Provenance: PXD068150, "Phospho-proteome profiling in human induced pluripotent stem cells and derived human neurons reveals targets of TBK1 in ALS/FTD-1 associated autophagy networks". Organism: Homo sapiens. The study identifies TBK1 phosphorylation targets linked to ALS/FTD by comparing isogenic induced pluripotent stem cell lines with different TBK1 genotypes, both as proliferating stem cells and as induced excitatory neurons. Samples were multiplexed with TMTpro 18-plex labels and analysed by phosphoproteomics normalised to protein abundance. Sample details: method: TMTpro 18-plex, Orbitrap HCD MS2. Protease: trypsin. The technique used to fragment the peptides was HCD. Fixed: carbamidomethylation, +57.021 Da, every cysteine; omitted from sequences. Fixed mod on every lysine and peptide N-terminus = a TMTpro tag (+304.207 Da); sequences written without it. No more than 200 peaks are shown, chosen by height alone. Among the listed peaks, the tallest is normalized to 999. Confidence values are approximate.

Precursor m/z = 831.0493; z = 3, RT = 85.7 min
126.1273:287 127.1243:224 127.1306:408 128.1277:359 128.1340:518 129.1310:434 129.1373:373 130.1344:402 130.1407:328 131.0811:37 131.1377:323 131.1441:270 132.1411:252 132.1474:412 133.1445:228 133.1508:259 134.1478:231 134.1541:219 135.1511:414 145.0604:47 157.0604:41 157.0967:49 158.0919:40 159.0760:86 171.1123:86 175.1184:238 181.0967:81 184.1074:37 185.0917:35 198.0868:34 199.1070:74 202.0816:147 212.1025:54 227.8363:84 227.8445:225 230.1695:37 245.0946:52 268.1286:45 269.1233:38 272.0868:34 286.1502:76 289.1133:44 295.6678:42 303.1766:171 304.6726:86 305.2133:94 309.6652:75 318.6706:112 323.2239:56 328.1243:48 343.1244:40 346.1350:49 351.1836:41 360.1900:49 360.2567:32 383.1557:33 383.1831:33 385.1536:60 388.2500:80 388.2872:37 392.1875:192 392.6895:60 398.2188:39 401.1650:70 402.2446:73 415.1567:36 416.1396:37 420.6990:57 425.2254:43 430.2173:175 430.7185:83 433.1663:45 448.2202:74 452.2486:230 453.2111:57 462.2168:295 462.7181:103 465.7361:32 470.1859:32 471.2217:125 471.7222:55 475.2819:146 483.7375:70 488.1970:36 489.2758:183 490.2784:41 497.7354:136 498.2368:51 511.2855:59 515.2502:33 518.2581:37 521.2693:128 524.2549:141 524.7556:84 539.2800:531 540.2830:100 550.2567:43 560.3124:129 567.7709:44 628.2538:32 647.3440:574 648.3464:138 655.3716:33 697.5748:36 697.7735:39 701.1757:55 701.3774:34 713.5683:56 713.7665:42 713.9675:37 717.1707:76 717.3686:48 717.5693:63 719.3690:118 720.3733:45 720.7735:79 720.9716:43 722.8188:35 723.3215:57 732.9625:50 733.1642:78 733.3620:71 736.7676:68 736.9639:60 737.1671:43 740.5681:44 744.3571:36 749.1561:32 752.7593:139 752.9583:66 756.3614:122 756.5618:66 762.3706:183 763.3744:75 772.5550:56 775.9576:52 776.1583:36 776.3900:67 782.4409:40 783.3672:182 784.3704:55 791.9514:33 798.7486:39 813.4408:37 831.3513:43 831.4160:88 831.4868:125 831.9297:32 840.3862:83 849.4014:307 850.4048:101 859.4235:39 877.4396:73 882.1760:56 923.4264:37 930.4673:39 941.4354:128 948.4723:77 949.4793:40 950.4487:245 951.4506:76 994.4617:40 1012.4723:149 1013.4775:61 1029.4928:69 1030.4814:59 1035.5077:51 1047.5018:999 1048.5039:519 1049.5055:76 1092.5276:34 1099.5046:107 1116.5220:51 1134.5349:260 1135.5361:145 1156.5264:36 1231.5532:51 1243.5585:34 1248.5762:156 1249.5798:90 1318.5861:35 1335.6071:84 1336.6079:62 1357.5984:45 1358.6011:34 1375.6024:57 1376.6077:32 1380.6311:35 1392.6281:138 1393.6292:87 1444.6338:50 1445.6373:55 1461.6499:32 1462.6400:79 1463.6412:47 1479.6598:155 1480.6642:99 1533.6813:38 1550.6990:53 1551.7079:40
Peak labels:
mz,ion
175.1184,y1
303.1766,y2
402.2446,y3
489.2758,y4
560.3124,y5
647.3440,y6
762.3706,y7
849.4014,y8
950.4487,y9
1047.5018,y10
524.2549,y10 2+
1134.5349,y11
567.7709,y11 2+
1248.5762,y12
1335.6071,y13
1392.6281,y14
1479.6598,y15
1550.6990,y16
452.2486,b1
539.2800,b2
783.3672,b4
840.3862,b5
941.4354,b6
1012.4723,b7
1099.5046,b8
1156.5264,b9
1243.5585,b10
1357.5984,b11
1444.6338,b12
158.0919,y1-NH3
286.1502,y2-NH3
744.3571,y7-H2O
1029.4928,y10-H2O
1030.4814,y10-NH3
515.2502,y10-H2O 2+
1116.5220,y11-H2O
1231.5532,y12-NH3
1318.5861,y13-NH3
1375.6024,y14-NH3
1461.6499,y15-H2O
1462.6400,y15-NH3
1533.6813,y16-NH3
475.2819,b2-CH4SO
521.2693,b2-H2O
719.3690,b4-CH4SO
776.3900,b5-CH4SO
877.4396,b6-CH4SO
923.4264,b6-H2O
948.4723,b7-CH4SO
994.4617,b7-H2O
1035.5077,b8-CH4SO
1092.5276,b9-CH4SO
1380.6311,b12-CH4SO
511.2855,a2
131.0811,int(GT-CO)
145.0604,int(SG)
157.0967,int(SP-CO)
159.0760,int(GT)
171.1123,int(PT-CO)
181.0967,int(PT-H2O)
185.0917,int(SP)
199.1070,int(PT)
202.0816,int(SN)
245.0946,int(PM[+15.9949])
289.1133,int(SNS)
346.1350,int(SGSN)
401.1650,int(PTSD)
488.1970,int(PTSDS)
305.2133,cleaved tag
126.1273,reporter
127.1243,reporter
127.1306,reporter
128.1277,reporter
128.1340,reporter
129.1310,reporter
129.1373,reporter
130.1344,reporter
130.1407,reporter
131.1377,reporter
131.1441,reporter
132.1411,reporter
132.1474,reporter
133.1445,reporter
133.1508,reporter
134.1478,reporter
134.1541,reporter
135.1511,reporter
490.2784,y4 isotope
524.7556,y10 2+ isotope
540.2830,b2 isotope
648.3464,y6 isotope
720.3733,b4-CH4SO isotope
763.3744,y7 isotope
784.3704,b4 isotope
850.4048,y8 isotope
949.4793,b7-CH4SO isotope
951.4506,y9 isotope
1013.4775,b7 isotope
1048.5039,y10 isotope
1049.5055,y10 2nd isotope
1135.5361,y11 isotope
1249.5798,y12 isotope
1336.6079,y13 isotope
1358.6011,b11 isotope
1376.6077,y14-NH3 isotope
1393.6292,y14 isotope
1445.6373,b12 isotope
1463.6412,y15-NH3 isotope
1480.6642,y15 isotope
1551.7079,y16 isotope
Match: M[+15.9949]SPM[+15.9949]GTASGSNSPTSDSASVQR
Confidence in the match: confident
PTMs: oxidation on M1 and oxidation on M4 | Chemical formula: C91[13C]7H164N28[15N]2O41S2 | Mass error: -1.1 ppm | Bond coverage: 20 of 21 | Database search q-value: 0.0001 | Taxon: Homo sapiens | Observed mass: 2490.126 Da | Residues the ladder does not order: P3-M4